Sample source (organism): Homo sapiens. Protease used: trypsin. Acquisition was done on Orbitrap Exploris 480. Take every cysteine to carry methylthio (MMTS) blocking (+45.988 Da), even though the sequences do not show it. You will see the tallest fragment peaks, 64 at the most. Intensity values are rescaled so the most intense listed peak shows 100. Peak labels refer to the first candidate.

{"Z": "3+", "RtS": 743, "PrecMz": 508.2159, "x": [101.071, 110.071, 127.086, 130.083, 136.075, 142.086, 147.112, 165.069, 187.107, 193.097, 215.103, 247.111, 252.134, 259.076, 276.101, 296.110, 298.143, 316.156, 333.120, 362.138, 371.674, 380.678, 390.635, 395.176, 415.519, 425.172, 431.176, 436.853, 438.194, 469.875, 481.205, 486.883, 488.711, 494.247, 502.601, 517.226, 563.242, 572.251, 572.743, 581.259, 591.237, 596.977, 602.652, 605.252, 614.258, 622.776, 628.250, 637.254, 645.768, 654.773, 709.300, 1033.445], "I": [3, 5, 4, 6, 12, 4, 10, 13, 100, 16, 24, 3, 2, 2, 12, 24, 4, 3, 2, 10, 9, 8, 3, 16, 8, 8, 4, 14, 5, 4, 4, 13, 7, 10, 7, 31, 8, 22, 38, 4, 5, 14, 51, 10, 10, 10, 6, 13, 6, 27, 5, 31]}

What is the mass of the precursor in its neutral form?
Take the m/z, subtract 1.00728, multiply what remains by 3, and you get 1521.626 Da.

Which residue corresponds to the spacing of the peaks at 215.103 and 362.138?
Measured gap 147.035 versus residue mass 147.035: a match to methionine (M) with oxidation.

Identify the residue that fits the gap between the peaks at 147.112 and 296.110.
Difference 148.998, in line with cysteine (C) with methylthio (MMTS) blocking (residue mass 148.997).

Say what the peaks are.
- 147.11: y1 +K
- 296.11: y2 +C
- 395.18: y3 +V
- 494.25: y4 +V
- 316.16: y5²⁺ +H
- 380.68: y6²⁺ +E
- 438.19: y7²⁺ +D
- 488.71: y8²⁺ +T
- 1033.45: y9 +G
- 517.23: y9²⁺
- 581.26: y10²⁺ +Q
- 654.77: y11²⁺ +M[Oxidation]
- 436.85: y11³⁺
- 469.88: y12³⁺ +V
- 215.10: b2 +DV
- 362.14: b3 +M[Oxidation]
- 371.67: y6-H2O²⁺
- 572.25: y10-H2O²⁺
- 572.74: y10-NH3²⁺
- 622.78: y11-CH4SO²⁺
- 645.77: y11-H2O²⁺
- 187.11: a2
- 486.88: parent-CH4SO³⁺
- 247.11: internal VM[Oxidation]
- 276.10: internal M[Oxidation]Q
- 333.12: internal M[Oxidation]QG
- 481.21: internal DEHV
- 101.07: Imm-Q
- 110.07: Imm-H

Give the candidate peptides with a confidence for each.
DVM[Oxidation]QGTDEHVVCK
How sure: confident, 99%